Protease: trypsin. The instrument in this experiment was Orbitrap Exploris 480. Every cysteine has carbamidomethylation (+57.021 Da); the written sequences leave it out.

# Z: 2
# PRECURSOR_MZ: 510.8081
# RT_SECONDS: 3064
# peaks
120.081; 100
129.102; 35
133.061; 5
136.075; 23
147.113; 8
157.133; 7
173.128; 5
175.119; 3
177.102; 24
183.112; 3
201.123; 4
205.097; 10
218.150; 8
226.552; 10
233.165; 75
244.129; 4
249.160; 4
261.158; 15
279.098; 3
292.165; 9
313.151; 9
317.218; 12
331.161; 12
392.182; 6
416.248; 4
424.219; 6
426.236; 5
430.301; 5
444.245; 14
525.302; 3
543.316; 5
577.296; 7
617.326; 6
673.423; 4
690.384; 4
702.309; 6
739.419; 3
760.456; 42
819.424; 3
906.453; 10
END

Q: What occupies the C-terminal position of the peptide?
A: K = lysine.

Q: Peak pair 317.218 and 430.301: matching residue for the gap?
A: The gap amounts to 113.083; the matching residue is leucine or isoleucine (L/I) at residue mass 113.084.

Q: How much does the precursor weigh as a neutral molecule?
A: 1019.602 Da, calculated as (m/z − 1.00728) × 2.

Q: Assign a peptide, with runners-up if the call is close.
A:
- FISGSVIVAK (0.99)

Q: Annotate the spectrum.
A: 120.081 -> imm F; 129.102 -> y1-H2O; 147.113 -> y1; 201.123 -> y2-NH3; 218.150 -> y2; 233.165 -> a2; 244.129 -> internal GSV; 261.158 -> b2; 317.218 -> y3; 331.161 -> internal SGSV; 430.301 -> y4; 673.423 -> y7; 760.456 -> y8
Another precursor seems to contribute: ISELGPEFK, charge 2, m/z 510.27; its peaks: 577.296 -> y5; 690.384 -> y6; 819.424 -> y7; 906.453 -> y8